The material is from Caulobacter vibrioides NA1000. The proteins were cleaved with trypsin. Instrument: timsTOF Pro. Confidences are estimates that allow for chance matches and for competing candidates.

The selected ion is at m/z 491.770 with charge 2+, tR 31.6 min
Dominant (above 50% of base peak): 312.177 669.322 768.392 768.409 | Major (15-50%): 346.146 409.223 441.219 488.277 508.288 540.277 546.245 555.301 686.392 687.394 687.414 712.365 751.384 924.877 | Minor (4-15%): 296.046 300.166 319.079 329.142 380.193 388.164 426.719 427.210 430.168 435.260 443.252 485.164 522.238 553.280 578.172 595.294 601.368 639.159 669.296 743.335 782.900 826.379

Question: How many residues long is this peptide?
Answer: Residues: 8.

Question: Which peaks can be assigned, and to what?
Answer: y2 +HR 312.177, y3 +D 427.210, y5 +EL 669.322, y6 +V 768.392, b4 443.252, y6-17 751.384

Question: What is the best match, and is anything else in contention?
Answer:
1) TLVELDHR (high)

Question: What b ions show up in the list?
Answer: b4.

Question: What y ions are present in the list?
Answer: y2, y3, y5 and y6.

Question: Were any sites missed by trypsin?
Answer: It has none.